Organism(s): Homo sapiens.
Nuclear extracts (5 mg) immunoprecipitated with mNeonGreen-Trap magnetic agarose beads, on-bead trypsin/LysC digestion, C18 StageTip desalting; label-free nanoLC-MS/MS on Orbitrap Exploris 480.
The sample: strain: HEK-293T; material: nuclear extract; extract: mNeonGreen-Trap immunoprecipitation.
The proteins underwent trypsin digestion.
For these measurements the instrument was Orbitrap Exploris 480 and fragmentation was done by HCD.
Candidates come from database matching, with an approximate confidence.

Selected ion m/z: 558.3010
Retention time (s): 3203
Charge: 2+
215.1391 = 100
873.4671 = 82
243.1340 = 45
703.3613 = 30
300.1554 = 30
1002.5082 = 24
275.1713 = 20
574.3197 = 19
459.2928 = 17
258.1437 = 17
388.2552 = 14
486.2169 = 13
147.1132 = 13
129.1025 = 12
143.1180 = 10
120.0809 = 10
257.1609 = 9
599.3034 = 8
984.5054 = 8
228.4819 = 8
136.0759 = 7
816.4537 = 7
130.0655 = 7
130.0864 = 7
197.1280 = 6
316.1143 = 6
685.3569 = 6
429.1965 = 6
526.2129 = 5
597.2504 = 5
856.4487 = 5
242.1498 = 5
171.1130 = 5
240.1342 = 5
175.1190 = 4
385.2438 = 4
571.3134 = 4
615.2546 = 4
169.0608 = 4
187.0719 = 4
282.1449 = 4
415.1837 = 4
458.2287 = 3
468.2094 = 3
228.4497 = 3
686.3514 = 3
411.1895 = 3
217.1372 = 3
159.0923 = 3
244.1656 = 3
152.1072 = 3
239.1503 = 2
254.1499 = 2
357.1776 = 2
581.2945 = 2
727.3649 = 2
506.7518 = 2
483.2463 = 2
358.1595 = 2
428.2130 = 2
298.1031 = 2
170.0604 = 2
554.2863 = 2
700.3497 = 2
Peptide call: LEGLEDALQK
Estimated confidence: high, 99%
Formula: C48H82N12O18; Calculated monoisotopic mass: 1114.5870 Da; Precursor error: +0.4 ppm; Bonds covered: 9 of 9; Order not shown by the fragments: none
Explained peaks: y1-H2O (129.1025); y1-NH3 (130.0864); internal GL-CO (143.1180); y1 (147.1132); internal EG-H2O (169.0608); internal GL (171.1130); internal EG (187.0719); a2 (215.1391); internal LQ (242.1498); b2 (243.1340); y2-H2O (257.1609); y2-NH3 (258.1437); y2 (275.1713); b3-H2O (282.1449); internal EDA-H2O (298.1031); b3 (300.1554); internal EDA (316.1143); internal LED (358.1595); y3 (388.2552); internal GLED (415.1837); internal DALQ (428.2130); internal EGLE (429.1965); y4 (459.2928); y5 (574.3197); y6-H2O (685.3569); y6 (703.3613); y7 (816.4537); y8-NH3 (856.4487); y8 (873.4671); y9-H2O (984.5054); y9 (1002.5082)